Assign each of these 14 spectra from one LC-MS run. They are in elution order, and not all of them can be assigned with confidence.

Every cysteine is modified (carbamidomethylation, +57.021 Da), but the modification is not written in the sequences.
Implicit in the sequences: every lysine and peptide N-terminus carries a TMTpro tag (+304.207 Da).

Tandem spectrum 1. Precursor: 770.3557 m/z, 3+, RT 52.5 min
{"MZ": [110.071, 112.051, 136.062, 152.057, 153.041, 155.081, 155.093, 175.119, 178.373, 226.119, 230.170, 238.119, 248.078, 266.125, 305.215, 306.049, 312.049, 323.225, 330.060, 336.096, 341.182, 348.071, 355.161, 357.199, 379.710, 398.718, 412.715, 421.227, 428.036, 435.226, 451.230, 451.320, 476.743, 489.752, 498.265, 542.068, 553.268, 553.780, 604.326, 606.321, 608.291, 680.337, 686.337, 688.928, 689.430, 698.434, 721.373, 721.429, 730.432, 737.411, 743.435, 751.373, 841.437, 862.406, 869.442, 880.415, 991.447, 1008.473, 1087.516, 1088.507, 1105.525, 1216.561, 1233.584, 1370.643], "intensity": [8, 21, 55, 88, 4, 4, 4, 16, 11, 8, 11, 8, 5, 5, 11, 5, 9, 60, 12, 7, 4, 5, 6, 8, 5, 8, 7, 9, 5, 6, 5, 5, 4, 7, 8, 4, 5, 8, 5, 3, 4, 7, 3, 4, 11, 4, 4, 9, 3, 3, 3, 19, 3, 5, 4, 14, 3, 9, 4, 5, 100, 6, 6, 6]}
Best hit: PGT[Phospho]PSDHQPQEATQFER - about even, 55%; alternatively PGTPS[Phospho]DHQPQEATQFER - about even, 45%
These differ only in where the modification sits.
Matched peaks (top candidate):
1105.53 → y9
751.37 → y6
175.12 → y1
880.42 → y7
305.22 → intact tag
1008.47 → y8
226.12 → y3++
553.78 → b8-H3PO4++
110.07 → Imm-H
489.75 → b7-H3PO4++
680.34 → y5
336.10 → internal GT[Phospho]P
1216.56 → y10-NH3
355.16 → internal PQE
1233.58 → y10
1370.64 → y11
1088.51 → y9-NH3
451.23 → y3
862.41 → y7-H2O
553.27 → y9++
608.29 → y10-H2O++
1087.52 → y9-H2O
991.45 → y8-NH3
841.44 → b6-H3PO4

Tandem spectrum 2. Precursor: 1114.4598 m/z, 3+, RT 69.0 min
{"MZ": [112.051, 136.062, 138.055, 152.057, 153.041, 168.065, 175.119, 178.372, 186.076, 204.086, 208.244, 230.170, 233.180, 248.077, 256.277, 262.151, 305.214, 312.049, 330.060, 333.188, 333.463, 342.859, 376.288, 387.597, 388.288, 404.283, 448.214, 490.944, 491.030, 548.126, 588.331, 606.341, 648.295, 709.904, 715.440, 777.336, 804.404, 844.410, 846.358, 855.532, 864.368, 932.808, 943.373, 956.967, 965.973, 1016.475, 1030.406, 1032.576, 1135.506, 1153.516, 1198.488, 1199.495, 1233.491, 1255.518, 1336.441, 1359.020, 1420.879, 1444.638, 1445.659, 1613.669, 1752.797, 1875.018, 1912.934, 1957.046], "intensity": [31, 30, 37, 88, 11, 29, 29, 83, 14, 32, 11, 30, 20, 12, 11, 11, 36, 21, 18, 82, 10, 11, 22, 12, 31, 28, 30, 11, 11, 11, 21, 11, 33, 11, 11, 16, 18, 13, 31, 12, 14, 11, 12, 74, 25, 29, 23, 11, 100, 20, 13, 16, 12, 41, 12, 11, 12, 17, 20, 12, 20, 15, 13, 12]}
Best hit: VSDS[Phospho]ESEDPQKGPAS[Phospho]DS[Phospho]EAEDASR - more likely than not, 65%; alternatively VSDSES[Phospho]EDPQKGPAS[Phospho]DS[Phospho]EAEDASR - less likely, 15%
These differ only in where the modification sits.
Matched peaks (top candidate):
1135.51 → b8-H3PO4
333.19 → y3
305.21 → intact tag
648.30 → y6
846.36 → y8-H3PO4
448.21 → y4
175.12 → y1
404.28 → b1
376.29 → a1
588.33 → b3-H2O
804.40 → b5-H3PO4
777.34 → y7
1233.49 → b8
715.44 → internal PQKG
262.15 → y2
606.34 → b3

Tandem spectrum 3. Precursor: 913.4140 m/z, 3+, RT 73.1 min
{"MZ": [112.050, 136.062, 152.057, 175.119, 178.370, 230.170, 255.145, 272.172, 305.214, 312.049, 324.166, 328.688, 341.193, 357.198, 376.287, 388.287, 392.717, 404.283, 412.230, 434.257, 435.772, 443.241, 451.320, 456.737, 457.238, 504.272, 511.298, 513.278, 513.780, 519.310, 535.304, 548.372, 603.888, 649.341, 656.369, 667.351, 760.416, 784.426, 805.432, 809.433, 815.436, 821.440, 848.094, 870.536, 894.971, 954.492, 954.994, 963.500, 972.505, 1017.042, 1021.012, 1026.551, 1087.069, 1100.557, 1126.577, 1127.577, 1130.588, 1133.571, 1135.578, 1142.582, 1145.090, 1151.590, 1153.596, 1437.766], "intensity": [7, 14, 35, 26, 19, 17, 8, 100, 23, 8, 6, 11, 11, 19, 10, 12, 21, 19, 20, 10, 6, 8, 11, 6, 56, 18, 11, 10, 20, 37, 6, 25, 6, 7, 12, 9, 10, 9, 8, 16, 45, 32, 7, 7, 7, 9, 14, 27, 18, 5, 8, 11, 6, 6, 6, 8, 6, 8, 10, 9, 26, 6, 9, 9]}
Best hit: VDHGAEIITQS[Phospho]PS[Phospho]RSSVAS[Phospho]PR - less likely, 20%; alternatively VDHGAEIITQS[Phospho]PSRS[Phospho]SVAS[Phospho]PR - less likely, 15%; alternatively VDHGAEIITQS[Phospho]PSRSS[Phospho]VAS[Phospho]PR - less likely, 15%; alternatively VDHGAEIIT[Phospho]QS[Phospho]PSRSSVAS[Phospho]PR - less likely, 10%
These differ only in where the modification sits.
Matched peaks (top candidate):
272.17 → y2
457.24 → b6++
519.31 → b2
175.12 → y1
305.21 → intact tag
392.72 → b5++
412.23 → y4-H3PO4
513.78 → b7++
357.20 → b4++
404.28 → b1
656.37 → b3
511.30 → y5-H3PO4
328.69 → b3++
341.19 → y3-H3PO4
1026.55 → b7
376.29 → a1
1437.77 → b11-H3PO4
784.43 → b5
255.15 → y2-NH3

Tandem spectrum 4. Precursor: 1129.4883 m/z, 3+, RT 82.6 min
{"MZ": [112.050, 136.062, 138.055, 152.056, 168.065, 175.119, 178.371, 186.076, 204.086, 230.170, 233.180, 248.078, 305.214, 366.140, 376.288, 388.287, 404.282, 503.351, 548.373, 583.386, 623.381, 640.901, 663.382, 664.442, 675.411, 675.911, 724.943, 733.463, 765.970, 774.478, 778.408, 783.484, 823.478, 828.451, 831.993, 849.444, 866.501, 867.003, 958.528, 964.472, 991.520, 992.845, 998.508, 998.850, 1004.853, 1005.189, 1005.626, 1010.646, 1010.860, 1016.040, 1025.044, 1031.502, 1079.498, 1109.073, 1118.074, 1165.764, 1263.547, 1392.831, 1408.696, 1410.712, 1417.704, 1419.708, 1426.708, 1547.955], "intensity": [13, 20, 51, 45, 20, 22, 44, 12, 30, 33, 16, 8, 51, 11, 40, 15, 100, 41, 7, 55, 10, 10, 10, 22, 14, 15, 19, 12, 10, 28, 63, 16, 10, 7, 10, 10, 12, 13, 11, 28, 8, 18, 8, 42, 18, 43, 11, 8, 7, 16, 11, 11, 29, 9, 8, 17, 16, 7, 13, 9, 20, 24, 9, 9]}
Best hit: VVCDADDS[Phospho]DS[Phospho]DVVS[Phospho]DKS[Phospho]GKR - highly likely, 95%
Matched peaks:
404.28 → b1
778.41 → b4
583.39 → y5-H3PO4++
305.21 → intact tag
503.35 → b2
376.29 → a1
1079.50 → b7
964.47 → b6
175.12 → y1
664.44 → y3
1165.76 → y5-H3PO4
1263.55 → b9-H3PO4
733.46 → y4-H3PO4
366.14 → internal VVS[Phospho]
663.38 → b3
849.44 → b5
640.90 → y6-H3PO4++

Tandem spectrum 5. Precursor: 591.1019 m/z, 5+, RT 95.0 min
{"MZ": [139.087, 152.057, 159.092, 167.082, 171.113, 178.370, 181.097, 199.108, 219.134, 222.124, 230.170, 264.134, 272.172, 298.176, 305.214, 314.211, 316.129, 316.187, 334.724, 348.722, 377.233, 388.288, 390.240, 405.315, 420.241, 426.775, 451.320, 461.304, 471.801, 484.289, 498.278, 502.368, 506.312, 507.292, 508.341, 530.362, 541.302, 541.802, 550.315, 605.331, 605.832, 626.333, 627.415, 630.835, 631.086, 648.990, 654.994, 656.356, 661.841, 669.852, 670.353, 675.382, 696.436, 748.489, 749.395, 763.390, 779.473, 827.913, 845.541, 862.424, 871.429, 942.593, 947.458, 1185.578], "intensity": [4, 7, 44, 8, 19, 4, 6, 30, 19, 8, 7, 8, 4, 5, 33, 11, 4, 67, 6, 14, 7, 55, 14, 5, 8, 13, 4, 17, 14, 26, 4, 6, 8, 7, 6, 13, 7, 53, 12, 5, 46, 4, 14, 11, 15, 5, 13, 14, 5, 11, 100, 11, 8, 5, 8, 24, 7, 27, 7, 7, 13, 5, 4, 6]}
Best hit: DKDDQEWES[Phospho]TSPPKPTV - about even, 50%; alternatively DKDDQEWESTS[Phospho]PPKPTV - about even, 45%
These differ only in where the modification sits.
Matched peaks (top candidate):
670.35 → b6++
316.19 → y3
541.80 → b4++
605.83 → b5++
159.09 → Imm-W
305.21 → intact tag
199.11 → internal PT
827.91 → b8++
484.29 → b3++
763.39 → b7++
171.11 → internal PT-CO
219.13 → y2
627.42 → internal PPK
471.80 → y6++
530.36 → internal PK
426.78 → b2++
871.43 → y12++
420.24 → b1
506.31 → y7-H2O++
845.54 → y5
862.42 → b9-H3PO4++
502.37 → internal PK-CO
181.10 → internal PT-H2O
748.49 → y4
661.84 → b6-NH3++
298.18 → y3-H2O
942.59 → y6
316.13 → internal EW

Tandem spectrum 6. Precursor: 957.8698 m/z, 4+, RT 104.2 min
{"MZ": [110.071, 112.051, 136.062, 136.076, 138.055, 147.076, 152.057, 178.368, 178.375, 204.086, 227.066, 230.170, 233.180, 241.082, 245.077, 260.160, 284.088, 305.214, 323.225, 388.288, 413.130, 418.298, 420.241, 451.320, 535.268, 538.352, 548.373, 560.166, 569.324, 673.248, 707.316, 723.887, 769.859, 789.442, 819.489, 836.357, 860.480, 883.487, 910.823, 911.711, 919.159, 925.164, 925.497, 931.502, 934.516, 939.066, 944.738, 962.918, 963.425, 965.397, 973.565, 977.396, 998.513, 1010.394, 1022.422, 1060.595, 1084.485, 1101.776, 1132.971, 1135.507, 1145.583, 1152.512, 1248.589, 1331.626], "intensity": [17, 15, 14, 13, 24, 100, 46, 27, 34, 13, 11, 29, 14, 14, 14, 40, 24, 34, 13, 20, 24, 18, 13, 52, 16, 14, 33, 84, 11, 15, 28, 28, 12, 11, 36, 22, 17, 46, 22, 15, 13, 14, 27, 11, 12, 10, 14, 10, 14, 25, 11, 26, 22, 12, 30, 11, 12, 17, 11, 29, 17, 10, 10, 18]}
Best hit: DDGDEEGLLT[Phospho]HS[Phospho]EEELEHS[Phospho]QDTDAEDGALQ - about even, 50%; alternatively DDGDEEGLLT[Phospho]HS[Phospho]EEELEHSQDT[Phospho]DAEDGALQ - less likely, 30%; alternatively DDGDEEGLLTHS[Phospho]EEELEHS[Phospho]QDT[Phospho]DAEDGALQ - less likely, 5%
These differ only in where the modification sits.
Matched peaks (top candidate):
147.08 → y1
260.16 → y2
305.21 → intact tag
1022.42 → b7
1135.51 → b8
707.32 → b4
965.40 → b6
836.36 → b5
1331.63 → b10-H3PO4
110.07 → Imm-H
535.27 → b2
420.24 → b1
1132.97 → b17-H3PO4++
1248.59 → b9

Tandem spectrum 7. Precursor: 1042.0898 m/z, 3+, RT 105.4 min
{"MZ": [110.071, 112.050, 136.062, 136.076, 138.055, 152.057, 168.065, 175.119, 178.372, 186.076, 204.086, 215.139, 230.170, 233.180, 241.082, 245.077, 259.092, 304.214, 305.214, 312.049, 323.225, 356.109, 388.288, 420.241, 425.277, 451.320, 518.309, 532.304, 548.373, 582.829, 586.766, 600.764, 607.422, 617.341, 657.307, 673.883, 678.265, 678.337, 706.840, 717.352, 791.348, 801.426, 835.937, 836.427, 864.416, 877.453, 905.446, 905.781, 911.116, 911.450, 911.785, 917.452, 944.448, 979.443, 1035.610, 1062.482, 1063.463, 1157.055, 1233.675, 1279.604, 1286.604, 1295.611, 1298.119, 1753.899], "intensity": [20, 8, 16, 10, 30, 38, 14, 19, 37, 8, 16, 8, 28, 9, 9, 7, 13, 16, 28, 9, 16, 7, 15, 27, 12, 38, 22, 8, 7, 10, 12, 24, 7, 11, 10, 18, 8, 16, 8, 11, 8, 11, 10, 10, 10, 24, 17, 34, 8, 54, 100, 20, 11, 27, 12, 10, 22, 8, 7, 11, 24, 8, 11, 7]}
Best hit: DSGNWDT[Phospho]S[Phospho]GS[Phospho]ELS[Phospho]EGELEKR - highly likely, 95%
Matched peaks:
305.21 → intact tag
979.44 → b6
420.24 → b1
518.31 → y6++
175.12 → y1
673.88 → y9-H3PO4++
304.21 → y2++
678.34 → b4
425.28 → y4++
1035.61 → y6
617.34 → y8-H3PO4++
836.43 → a5
582.83 → y7++
1062.48 → b7-H3PO4
864.42 → b5
607.42 → y2
1233.68 → y8-H3PO4

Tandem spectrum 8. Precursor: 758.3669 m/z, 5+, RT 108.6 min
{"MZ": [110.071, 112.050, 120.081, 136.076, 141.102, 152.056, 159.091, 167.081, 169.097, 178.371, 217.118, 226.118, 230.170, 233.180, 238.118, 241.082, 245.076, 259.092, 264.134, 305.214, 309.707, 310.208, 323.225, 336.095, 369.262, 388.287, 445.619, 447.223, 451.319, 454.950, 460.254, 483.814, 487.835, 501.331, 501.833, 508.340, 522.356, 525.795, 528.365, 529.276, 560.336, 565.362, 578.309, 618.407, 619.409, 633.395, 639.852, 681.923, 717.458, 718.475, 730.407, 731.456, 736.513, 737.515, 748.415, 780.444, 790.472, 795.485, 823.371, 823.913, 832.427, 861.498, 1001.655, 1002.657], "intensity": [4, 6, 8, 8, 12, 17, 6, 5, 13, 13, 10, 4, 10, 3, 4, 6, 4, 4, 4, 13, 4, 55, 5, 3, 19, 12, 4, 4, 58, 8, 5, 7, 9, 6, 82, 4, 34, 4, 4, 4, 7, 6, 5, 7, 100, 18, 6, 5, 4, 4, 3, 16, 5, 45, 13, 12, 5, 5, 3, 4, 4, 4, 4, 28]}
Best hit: KPPAPPS[Phospho]PVQSQS[Phospho]PS[Phospho]TNWS[Phospho]PAVPAK - less likely, 30%; alternatively KPPAPPS[Phospho]PVQS[Phospho]QS[Phospho]PSTNWS[Phospho]PAVPAK - less likely, 25%; alternatively KPPAPPS[Phospho]PVQSQS[Phospho]PST[Phospho]NWS[Phospho]PAVPAK - less likely, 15%
These differ only in where the modification sits.
Matched peaks (top candidate):
619.41 → y3
501.83 → b4++
451.32 → y1
310.21 → y3++
737.52 → b1
522.36 → y2
1002.66 → b4
369.26 → b1++
633.40 → b7-H3PO4++
731.46 → b9-H3PO4++
169.10 → internal PA
305.21 → intact tag
141.10 → internal PA-CO
780.44 → b9++
159.09 → Imm-W
460.25 → internal PPAPP
681.92 → b8-H3PO4++
795.49 → b10-H3PO4++
718.48 → y4
336.10 → internal S[Phospho]PA

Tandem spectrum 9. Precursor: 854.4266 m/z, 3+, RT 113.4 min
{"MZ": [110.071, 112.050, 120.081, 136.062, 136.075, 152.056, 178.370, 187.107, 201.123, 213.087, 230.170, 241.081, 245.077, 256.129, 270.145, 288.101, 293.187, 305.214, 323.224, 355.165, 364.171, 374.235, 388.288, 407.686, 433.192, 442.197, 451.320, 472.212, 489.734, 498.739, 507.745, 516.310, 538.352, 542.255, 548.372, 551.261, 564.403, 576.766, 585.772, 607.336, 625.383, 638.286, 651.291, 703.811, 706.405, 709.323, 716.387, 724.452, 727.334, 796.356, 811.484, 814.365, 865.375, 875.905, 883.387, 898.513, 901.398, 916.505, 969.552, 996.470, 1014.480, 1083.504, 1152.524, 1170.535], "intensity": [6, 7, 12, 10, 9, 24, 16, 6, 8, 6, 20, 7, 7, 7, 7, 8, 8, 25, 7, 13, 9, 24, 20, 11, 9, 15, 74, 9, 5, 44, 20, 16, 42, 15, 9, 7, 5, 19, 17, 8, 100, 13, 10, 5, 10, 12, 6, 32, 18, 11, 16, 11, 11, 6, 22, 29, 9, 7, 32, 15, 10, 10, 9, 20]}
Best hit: S[Phospho]PSASSLSSMSSVASSVSSK - almost certain, 99%
Matched peaks:
625.38 → y3
451.32 → y1
538.35 → y2
969.55 → y7
724.45 → y4
898.51 → y6
305.21 → intact tag
883.39 → b6-H2O
1170.54 → b9-H2O
727.33 → b4
811.48 → y5
996.47 → b7-H2O
638.29 → b3-H2O
709.32 → b4-H2O
814.37 → b5
796.36 → b5-H2O
1014.48 → b7
1083.50 → b8-H2O
472.21 → b1
901.40 → b6
201.12 → internal SL
916.51 → b7-H3PO4
256.13 → internal PSA
187.11 → internal SV
716.39 → b5-H3PO4

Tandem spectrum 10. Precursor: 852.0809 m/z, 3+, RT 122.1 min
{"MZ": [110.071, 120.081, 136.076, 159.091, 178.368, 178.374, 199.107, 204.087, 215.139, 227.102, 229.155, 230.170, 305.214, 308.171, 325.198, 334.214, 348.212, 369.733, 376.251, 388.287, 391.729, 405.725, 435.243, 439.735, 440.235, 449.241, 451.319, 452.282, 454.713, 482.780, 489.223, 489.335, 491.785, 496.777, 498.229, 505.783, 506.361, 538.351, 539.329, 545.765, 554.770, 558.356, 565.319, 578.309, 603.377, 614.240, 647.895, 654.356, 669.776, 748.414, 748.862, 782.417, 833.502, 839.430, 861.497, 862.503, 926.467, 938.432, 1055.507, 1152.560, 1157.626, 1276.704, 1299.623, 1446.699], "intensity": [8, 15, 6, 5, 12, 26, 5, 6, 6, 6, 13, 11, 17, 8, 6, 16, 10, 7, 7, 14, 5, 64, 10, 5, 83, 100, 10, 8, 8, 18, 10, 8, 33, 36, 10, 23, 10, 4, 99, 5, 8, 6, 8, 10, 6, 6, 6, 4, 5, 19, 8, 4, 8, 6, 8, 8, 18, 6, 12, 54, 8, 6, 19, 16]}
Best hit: ALS[Phospho]HDSIFFPESGQDPARPV - almost certain, 99%
Matched peaks:
449.24 → b6-H3PO4++
539.33 → y5
405.73 → b5-H3PO4++
1152.56 → y11
505.78 → b7-H3PO4++
1299.62 → y12
926.47 → y9
305.21 → intact tag
1446.70 → y13
120.08 → Imm-F
1055.51 → y10
498.23 → b6++
489.22 → b6-H2O++
348.21 → b4-H3PO4++
489.34 → b2
1157.63 → b8-H3PO4
110.07 → Imm-H
454.71 → b5++
554.77 → b7++
376.25 → b1
558.36 → b3-H3PO4
839.43 → y8
227.10 → internal PE
614.24 → internal PESGQD
325.20 → internal PAR
215.14 → y2
199.11 → internal PE-CO
545.77 → b7-H2O++
782.42 → y7
654.36 → y6

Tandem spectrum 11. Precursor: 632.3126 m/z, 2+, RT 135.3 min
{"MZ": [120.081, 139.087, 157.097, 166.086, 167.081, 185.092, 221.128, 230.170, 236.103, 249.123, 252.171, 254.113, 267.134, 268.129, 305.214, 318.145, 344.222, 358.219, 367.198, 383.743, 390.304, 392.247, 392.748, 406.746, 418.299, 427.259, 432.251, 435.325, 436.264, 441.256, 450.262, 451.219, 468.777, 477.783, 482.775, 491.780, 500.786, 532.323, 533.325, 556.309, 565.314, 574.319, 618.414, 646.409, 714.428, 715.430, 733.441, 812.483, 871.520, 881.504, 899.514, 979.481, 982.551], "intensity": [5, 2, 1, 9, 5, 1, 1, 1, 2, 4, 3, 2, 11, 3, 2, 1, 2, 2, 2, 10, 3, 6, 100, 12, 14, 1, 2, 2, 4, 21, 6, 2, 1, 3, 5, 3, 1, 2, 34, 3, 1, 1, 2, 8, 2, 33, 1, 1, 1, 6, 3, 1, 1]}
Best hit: IDIS[Phospho]PSTF - almost certain, 99%
Matched peaks:
533.33 → b2
715.43 → b4-H3PO4
418.30 → b1
267.13 → y2
166.09 → y1
646.41 → b3
120.08 → Imm-F
249.12 → y2-H2O
390.30 → a1
899.51 → b6-H3PO4
305.21 → intact tag
451.22 → y4
618.41 → a3
812.48 → b5-H3PO4
979.48 → b6-H2O

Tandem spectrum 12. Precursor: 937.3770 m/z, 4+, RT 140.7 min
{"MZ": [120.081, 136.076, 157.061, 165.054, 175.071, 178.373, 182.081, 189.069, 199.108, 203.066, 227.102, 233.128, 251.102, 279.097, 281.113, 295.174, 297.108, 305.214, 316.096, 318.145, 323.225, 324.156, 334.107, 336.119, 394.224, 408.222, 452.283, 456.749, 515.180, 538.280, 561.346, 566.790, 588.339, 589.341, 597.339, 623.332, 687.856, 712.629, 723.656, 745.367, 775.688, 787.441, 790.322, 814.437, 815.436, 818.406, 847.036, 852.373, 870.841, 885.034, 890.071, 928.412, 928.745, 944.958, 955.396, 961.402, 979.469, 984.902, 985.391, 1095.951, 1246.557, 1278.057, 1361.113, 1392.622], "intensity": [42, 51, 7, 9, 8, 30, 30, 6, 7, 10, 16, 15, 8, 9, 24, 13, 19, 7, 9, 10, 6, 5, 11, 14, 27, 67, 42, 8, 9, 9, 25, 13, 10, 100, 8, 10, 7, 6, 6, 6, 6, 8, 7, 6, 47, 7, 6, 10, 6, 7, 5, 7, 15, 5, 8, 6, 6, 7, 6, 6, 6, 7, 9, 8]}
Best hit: FHPEPYGLEDDQRS[Phospho]M[Oxidation]GYDDLDYGMMSDY - more likely than not, 75%; alternatively FHPEPYGLEDDQRS[Phospho]MGYDDLDYGM[Oxidation]MSDY - less likely, 20%
These differ only in where the modification sits.
Matched peaks (top candidate):
589.34 → b2
408.22 → b4++
136.08 → Imm-Y
815.44 → b4
120.08 → Imm-F
452.28 → b1
182.08 → y1
561.35 → a2
297.11 → y2
227.10 → internal PE
336.12 → internal GYD
295.17 → b2++
566.79 → b7++
334.11 → internal MSD
318.15 → internal PYG
203.07 → internal SD
623.33 → b8++
316.10 → internal MSD-H2O
515.18 → y4
538.28 → b6++
279.10 → y2-H2O
456.75 → b5++
175.07 → internal SD-CO
787.44 → a4
305.21 → intact tag
885.03 → b19+++
687.86 → b9++
199.11 → internal PE-CO
1278.06 → b19-H3PO4++
745.37 → b10++
979.47 → b14-H3PO4++
189.07 → internal GM
324.16 → internal PEP
944.96 → b13++

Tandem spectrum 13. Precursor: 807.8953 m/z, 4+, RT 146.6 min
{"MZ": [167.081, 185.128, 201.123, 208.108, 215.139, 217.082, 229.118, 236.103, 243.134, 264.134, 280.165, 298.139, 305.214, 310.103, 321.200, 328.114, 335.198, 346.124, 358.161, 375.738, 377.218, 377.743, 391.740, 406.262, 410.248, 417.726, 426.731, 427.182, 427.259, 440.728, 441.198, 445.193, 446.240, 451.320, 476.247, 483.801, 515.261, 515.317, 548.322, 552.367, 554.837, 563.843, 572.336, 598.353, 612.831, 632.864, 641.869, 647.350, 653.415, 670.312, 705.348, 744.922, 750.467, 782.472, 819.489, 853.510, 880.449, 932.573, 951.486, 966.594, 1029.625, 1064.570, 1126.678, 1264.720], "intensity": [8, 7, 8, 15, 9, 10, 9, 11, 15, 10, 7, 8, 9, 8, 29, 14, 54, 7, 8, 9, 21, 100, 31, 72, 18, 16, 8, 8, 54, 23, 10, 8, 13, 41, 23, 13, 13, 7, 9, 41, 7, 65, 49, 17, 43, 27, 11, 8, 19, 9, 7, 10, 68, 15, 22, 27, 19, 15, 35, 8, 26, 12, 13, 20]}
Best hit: TPS[Phospho]PLALEDTVELSS[Phospho]PPLS[Phospho]PTTK - more likely than not, 80%; alternatively TPS[Phospho]PLALEDTVELS[Phospho]SPPLS[Phospho]PTTK - less likely, 15%
These differ only in where the modification sits.
Matched peaks (top candidate):
406.26 → b1
750.47 → y4
563.84 → y8-H3PO4++
572.34 → b3-H3PO4
612.83 → y8++
451.32 → y1
552.37 → y2
951.49 → b6
853.51 → b6-H3PO4
1029.63 → y7-H3PO4
819.49 → y5-H3PO4
880.45 → b5
653.42 → y3
410.25 → y5-H3PO4++
782.47 → b5-H3PO4
932.57 → y6-H3PO4
243.13 → internal LE
328.11 → internal EDT-H2O
1126.68 → y8-H3PO4
1064.57 → b7
217.08 → internal DT
670.31 → b3
215.14 → internal LE-CO
305.21 → intact tag
229.12 → internal VE
375.74 → y4++
358.16 → internal LED
445.19 → internal EDTV
966.59 → b7-H3PO4
201.12 → internal TV
515.32 → y7-H3PO4++
185.13 → internal LA
346.12 → internal EDT

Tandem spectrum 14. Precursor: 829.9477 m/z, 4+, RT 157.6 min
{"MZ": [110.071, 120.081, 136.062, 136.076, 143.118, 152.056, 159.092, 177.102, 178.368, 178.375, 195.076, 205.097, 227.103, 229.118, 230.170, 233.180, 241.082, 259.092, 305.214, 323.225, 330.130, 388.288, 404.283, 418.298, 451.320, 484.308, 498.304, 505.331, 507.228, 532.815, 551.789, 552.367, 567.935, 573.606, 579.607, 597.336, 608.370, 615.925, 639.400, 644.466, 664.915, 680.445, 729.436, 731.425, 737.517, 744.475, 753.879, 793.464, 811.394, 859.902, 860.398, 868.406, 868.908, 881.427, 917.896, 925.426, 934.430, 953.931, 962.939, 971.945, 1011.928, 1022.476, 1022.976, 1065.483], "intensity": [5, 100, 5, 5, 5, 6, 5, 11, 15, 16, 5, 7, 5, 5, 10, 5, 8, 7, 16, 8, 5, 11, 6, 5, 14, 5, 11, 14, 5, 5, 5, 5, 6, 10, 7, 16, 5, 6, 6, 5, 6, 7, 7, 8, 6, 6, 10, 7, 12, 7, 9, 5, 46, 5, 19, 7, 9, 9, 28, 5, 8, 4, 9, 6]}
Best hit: KVS[Phospho]LVLEQMQPLGMVS[Phospho]PASTK with an M+1 precursor - highly likely, 90%
Matched peaks:
305.21 → intact tag
451.32 → y1
793.46 → b8++
680.45 → b7-H3PO4++
729.44 → b7++
639.40 → y3
744.48 → b8-H3PO4++
615.93 → b6-H3PO4++
737.52 → b1
664.92 → b6++
552.37 → y2
608.37 → b5++

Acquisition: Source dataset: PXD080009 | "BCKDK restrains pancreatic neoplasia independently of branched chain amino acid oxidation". Sample organism: Mus musculus. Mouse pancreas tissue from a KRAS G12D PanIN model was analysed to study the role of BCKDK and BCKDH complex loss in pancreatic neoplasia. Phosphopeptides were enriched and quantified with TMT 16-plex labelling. Recorded for this sample: material: pancreas tissue; extract: phosphopeptide enrichment (Fe-NTA). The peptides come from proteins digested with trypsin. Instrument: Orbitrap Fusion Lumos (fragmentation by HCD).